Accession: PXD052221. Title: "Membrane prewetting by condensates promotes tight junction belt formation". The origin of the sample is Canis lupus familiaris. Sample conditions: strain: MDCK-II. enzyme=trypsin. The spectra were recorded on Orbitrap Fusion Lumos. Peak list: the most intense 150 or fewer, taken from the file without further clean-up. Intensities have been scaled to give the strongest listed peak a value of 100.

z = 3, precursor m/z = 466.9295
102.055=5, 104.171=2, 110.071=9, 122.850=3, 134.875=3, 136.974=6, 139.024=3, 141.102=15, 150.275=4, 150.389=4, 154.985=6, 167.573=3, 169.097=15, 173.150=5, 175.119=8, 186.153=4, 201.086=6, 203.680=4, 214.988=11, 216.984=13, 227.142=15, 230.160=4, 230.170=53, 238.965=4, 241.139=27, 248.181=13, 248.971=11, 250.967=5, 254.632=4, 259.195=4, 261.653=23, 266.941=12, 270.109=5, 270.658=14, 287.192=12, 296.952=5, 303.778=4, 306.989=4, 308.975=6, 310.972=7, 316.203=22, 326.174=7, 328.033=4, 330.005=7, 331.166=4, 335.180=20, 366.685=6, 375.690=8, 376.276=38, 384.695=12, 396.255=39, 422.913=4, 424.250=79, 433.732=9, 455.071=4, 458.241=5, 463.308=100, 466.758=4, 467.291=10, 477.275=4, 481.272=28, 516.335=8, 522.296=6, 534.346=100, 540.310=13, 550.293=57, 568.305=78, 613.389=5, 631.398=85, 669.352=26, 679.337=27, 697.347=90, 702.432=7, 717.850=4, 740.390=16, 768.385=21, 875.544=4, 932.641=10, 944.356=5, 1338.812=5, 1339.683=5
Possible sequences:
1. [TMT6plex]-GHGSEAPASK[TMT6plex] | near certain, 99%
Chemical formula: C54[13C]8H101N15[15N]2O19
Error: -0.1 ppm
Matched intensity: 75%
Cleavages seen: 9 of 9
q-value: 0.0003
Order taken from the database: none
Interpreted peaks: [(376.276, "y1"), (463.308, "y2"), (534.346, "y3"), (631.398, "y4"), (316.203, "y4²⁺"), (702.432, "y5"), (287.192, "b1"), (424.250, "b2"), (481.272, "b3"), (241.139, "b3²⁺"), (568.305, "b4"), (697.347, "b5"), (768.385, "b6"), (384.695, "b6²⁺"), (516.335, "y3-H2O"), (613.389, "y4-H2O"), (550.293, "b4-H2O"), (679.337, "b5-H2O"), (375.690, "b6-H2O²⁺"), (259.195, "a1"), (396.255, "a2"), (540.310, "a4"), (669.352, "a5"), (740.390, "a6"), (141.102, "int(AP-CO)"), (169.097, "int(AP)"), (201.086, "int(EA)"), (102.055, "E immonium"), (110.071, "H immonium"), (230.170, "tag ion")]